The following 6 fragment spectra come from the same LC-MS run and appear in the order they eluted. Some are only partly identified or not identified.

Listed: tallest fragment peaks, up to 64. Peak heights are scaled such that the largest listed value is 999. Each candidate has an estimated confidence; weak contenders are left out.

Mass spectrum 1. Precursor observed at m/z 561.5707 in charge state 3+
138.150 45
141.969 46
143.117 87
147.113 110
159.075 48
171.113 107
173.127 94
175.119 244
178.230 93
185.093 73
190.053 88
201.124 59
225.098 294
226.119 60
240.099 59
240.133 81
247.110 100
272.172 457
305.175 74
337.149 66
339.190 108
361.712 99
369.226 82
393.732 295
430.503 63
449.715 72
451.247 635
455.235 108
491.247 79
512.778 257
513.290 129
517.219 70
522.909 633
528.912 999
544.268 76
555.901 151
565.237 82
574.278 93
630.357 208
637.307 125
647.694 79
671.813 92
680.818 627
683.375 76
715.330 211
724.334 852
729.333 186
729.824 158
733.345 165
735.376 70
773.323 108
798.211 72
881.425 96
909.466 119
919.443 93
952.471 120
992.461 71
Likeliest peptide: HSSGS(+79.97)MDDRPSISAR, probability 85%; or HSS(+79.97)GSMDDRPSISAR, probability 10%
Too few site-determining ions to place the modification firmly.
Monoisotopic mass: 1681.6879 Da
Bond coverage: 7 of 14
Protein match: Small G protein signaling modulator 1 (Sgsm1, Q8BPQ7)
Species: Mus musculus
Residues the ladder does not order: S3-S5, M6-D7, P10-A14
Peak assignments, assuming the first: y1 at 175.119; y6 at 630.357; y7++ at 393.732; y8++ at 451.247; y10++ at 574.278; y14++ at 773.323; b2 at 225.098; y12-H3PO4++ at 637.307; y13-H3PO4++ at 680.818; y14-H3PO4++ at 724.334; precursor-H3PO4+++ at 528.912; int. SA at 159.075; int. SI-CO at 173.127; int. PS at 185.093; int. SI at 201.124

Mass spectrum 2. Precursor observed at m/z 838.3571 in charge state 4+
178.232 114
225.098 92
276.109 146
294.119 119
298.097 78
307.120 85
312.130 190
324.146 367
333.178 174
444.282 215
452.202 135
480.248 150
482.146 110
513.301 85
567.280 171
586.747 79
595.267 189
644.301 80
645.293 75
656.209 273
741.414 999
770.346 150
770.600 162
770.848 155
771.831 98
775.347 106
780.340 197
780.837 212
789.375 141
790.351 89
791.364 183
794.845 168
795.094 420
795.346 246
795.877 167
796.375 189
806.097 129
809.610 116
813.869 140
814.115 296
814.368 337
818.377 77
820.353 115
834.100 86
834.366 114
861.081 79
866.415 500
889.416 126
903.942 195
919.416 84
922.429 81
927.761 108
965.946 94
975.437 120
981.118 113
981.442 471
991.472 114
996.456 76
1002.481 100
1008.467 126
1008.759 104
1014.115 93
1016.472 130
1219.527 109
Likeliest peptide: SSHC(+57.02)DS(+79.97)PPRSQTPQDTNRAEIDSHSFGEK, probability 75%; or S(+79.97)SHC(+57.02)DSPPRSQTPQDTNRAEIDSHSFGEK, probability 5%
Too few site-determining ions to place the modification firmly.
Peak assignments, assuming the first: y3 at 333.178; y4 at 480.248; y5 at 567.280; y7 at 791.364; y14++ at 795.877; y17++ at 965.946; y17+++ at 644.301; y18++ at 1016.472; y23+++ at 866.415; y27++++ at 794.845; b3 at 312.130; b3-H2O at 294.119; b6-H3PO4 at 656.209; precursor-H3PO4++++ at 813.869; precursor-NH3++++ at 834.100; y27++++ 13C at 795.094; y27++++ 13C2 at 795.346; y14++ 13C at 796.375; precursor-H3PO4++++ 13C at 814.115; precursor-H3PO4++++ 13C2 at 814.368

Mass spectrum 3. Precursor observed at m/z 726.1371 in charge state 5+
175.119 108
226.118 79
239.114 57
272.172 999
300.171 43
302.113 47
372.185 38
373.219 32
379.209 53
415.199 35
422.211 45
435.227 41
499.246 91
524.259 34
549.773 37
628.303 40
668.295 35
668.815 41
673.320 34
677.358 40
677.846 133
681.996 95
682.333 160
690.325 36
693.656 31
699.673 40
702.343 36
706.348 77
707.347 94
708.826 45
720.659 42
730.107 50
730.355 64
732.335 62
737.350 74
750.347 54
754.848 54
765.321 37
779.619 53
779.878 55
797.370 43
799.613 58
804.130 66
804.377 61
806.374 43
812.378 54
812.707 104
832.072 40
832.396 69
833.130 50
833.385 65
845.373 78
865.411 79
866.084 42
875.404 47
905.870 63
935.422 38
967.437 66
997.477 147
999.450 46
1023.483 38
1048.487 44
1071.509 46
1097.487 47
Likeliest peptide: IWDPTPSHT(+79.97)PAGAATPGRGDTPGHATPGHGGATSSAR, probability 25%; or IWDPT(+79.97)PSHTPAGAATPGRGDTPGHATPGHGGATSSAR, probability 20%; or IWDPTPSHTPAGAAT(+79.97)PGRGDTPGHATPGHGGATSSAR, probability 15%; or IWDPTPSHTPAGAATPGRGDT(+79.97)PGHATPGHGGATSSAR, probability 15%
Too few site-determining ions to place the modification firmly.
Peak assignments, assuming the first: y1 at 175.119; y8 at 706.348; y9++ at 422.211; y11 at 997.477; y11++ at 499.246; y12++ at 549.773; y15++ at 682.333; y22+++ at 681.996; y34+++ at 1071.509; b2 at 300.171; b3 at 415.199; b7 at 797.370; y15-H2O++ at 673.320; b19-NH3++ at 967.437; a2 at 272.172; int. PAG at 226.118; int. WD at 302.113

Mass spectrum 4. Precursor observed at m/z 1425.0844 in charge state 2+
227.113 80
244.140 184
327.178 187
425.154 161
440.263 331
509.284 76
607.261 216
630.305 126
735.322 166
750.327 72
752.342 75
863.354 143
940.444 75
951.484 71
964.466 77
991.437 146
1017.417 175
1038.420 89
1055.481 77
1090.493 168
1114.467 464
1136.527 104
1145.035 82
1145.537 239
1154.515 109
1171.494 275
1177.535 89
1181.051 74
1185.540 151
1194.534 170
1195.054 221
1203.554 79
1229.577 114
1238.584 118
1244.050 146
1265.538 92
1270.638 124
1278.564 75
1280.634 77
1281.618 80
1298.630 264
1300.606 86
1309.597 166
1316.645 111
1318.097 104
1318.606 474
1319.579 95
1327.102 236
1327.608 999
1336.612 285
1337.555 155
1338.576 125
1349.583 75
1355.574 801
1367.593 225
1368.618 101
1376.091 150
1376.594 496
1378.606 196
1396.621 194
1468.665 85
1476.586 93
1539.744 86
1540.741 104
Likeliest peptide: S(+79.97)RTLS(+79.97)QSSESGTLPSGPPGHTMEVSC(+57.02), probability 70%; or SRT(+79.97)LS(+79.97)QSSESGTLPSGPPGHTMEVSC(+57.02), probability 10%
Too few site-determining ions to place the modification firmly.
Peak assignments, assuming the first: y7 at 863.354; y9 at 1017.417; y10 at 1114.467; y11 at 1171.494; y13 at 1355.574; y14 at 1468.665; b3 at 425.154; y13-H2O at 1337.555; b3-H3PO4 at 327.178; b4-H3PO4 at 440.263; b5-H3PO4 at 607.261; b6-H3PO4 at 735.322; b9-H3PO4 at 1038.420; b13-H3PO4 at 1396.621; b13-H2O at 1476.586; precursor-H3PO4++ at 1376.091

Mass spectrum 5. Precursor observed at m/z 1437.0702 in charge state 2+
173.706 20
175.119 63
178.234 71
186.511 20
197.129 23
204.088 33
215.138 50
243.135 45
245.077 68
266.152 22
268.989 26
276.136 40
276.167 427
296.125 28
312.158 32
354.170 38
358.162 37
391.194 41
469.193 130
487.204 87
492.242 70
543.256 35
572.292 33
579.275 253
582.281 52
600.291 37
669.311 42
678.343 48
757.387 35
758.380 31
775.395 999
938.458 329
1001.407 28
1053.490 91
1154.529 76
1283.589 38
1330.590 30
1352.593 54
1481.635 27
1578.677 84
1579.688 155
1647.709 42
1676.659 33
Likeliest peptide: EIEDLSQSQS(+79.97)PES(+79.97)ETDYPVSTDTR, probability 55%; or EIEDLSQS(+79.97)QSPES(+79.97)ETDYPVSTDTR, probability 25%; or EIEDLS(+79.97)QSQSPES(+79.97)ETDYPVSTDTR, probability 20%
Too few site-determining ions to place the modification firmly.
Protein match: Neurobeachin (Nbea, Q9EPN1)
Species: Mus musculus
Peak assignments, assuming the first: y1 at 175.119; y2 at 276.167; y3 at 391.194; y4 at 492.242; y5 at 579.275; y6 at 678.343; y7 at 775.395; y8 at 938.458; y9 at 1053.490; y10 at 1154.529; y11 at 1283.589; y14 at 1676.659; b2 at 243.135; b4 at 487.204; b5 at 600.291; y7-H2O at 757.387; y7-NH3 at 758.380; y12-H3PO4 at 1352.593; y13-H3PO4 at 1481.635; y14-H3PO4 at 1578.677; b3-H2O at 354.170; b4-H2O at 469.193; b5-H2O at 582.281; b6-H2O at 669.311; a2 at 215.138; a5 at 572.292; int. PV at 197.129; int. ED at 245.077; int. IED at 358.162; y14-H3PO4 13C at 1579.688

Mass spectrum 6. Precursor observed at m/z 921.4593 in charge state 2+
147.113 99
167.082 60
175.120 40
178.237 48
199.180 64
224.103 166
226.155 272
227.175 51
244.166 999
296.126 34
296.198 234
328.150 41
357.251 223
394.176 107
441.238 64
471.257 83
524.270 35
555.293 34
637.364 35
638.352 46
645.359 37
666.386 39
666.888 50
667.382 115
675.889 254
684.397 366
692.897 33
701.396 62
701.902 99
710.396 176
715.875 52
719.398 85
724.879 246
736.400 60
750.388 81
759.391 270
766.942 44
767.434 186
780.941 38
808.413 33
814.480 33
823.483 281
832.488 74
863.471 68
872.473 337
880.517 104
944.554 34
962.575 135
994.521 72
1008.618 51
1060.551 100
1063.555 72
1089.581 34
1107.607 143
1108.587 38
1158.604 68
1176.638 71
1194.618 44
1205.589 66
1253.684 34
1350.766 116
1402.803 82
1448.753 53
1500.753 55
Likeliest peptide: LLS(+79.97)PGTSKIT(+79.97)PTELPK, probability 99%
Monoisotopic mass: 1840.8988 Da
Bond coverage: 6 of 15
Protein match: Intersectin-1 (Itsn1, Q9Z0R4)
Species: Mus musculus
Residues the ladder does not order: P4-T10, P11-E13
Peak assignments: y1 at 147.113; y2 at 244.166; y3 at 357.251; y6 at 684.397; y13 at 1448.753; y13++ at 724.879; b2 at 227.175; b3 at 394.176; y2-H2O at 226.155; y6-H2O at 666.386; y7-H3PO4 at 767.434; y8-H3PO4 at 880.517; y9-H3PO4 at 1008.618; y9-NH3 at 1089.581; y13-H3PO4 at 1350.766; y13-H3PO4++ at 675.889; y13-H2O++ at 715.875; y14-H3PO4++ at 759.391; b3-H3PO4 at 296.198; b7-H3PO4 at 638.352; b10-H3PO4 at 1060.551; b14-H3PO4 at 1500.753; a2 at 199.180; precursor-H3PO4++ at 872.473; int. PTE at 328.150; int. PTEL at 441.238; int. PGTSK at 471.257

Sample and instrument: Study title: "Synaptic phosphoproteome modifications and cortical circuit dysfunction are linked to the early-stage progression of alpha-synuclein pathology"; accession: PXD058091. The analysed material came from Mus musculus. Recorded for this sample: strain: C57; material: sensorimotor cortex homogenate; treatment: monomeric alpha-synuclein (control); time: 3 months post-injection; extract: phosphopeptide enrichment (PolyMAC). Enzyme: trypsin. MS instrument: Orbitrap Fusion Lumos | fragmentation: HCD.